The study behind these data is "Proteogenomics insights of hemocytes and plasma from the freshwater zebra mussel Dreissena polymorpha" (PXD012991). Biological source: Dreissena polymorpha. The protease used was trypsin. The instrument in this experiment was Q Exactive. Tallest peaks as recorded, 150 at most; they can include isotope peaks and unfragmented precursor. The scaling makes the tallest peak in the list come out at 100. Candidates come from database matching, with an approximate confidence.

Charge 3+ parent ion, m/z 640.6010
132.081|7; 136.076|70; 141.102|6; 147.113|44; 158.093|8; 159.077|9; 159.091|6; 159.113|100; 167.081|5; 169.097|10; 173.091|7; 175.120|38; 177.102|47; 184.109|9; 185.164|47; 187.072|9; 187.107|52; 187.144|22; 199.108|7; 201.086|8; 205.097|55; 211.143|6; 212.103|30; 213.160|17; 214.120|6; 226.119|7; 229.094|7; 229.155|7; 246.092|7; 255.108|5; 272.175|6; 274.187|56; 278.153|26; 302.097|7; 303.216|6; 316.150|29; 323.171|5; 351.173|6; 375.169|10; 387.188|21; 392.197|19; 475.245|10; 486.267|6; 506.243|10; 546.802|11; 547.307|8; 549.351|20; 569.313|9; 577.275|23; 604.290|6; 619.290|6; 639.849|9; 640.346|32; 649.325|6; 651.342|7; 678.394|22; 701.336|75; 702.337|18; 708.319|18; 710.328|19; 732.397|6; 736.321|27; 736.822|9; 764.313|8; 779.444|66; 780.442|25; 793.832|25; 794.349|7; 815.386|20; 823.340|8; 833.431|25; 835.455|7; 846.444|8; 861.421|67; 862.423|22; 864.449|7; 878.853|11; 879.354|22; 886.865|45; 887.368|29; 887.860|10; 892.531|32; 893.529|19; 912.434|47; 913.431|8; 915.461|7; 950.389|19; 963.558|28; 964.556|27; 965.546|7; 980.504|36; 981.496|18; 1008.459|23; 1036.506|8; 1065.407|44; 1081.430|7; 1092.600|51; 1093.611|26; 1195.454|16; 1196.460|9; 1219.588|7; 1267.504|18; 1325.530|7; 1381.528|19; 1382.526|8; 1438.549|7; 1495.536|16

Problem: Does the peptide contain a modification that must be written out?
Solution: No, none.

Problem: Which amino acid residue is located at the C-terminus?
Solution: Lysine, written K.

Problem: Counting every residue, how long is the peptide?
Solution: It has 16 residues.

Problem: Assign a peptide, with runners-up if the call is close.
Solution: FGEDAERYEDMANNMK
How sure: 99%
Also possible: none

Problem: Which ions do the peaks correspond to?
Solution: 136.076 is imm(Y) | 205.097 is b2+ | 177.102 is a2+ | 886.865 is y15++ | 147.113 is y1+ | 887.368 is y15++ iso1 | 736.321 is y12++ | 278.153 is y2+ | 793.832 is y13++ | 577.275 is y5+ | 392.197 is y3+ | 950.389 is b8-H2O+ | 708.319 is y6+ | 1195.454 is b10-NH3+ | 375.169 is y3-NH3+ | 506.243 is y4+ | 1196.460 is b10-NH3+ iso1 | 736.822 is y12++ iso1 | 823.340 is y7+ | 302.097 is internal GED
Likely also present: IRNGQYEFPNPEWNR, charge 3, m/z 640.64; its peaks: 175.120 is y1+ | 475.245 is y3+ | 569.313 is b5+ | 701.336 is y5+ | 861.421 is b7+ | 912.434 is y7+ | 1219.588 is b10+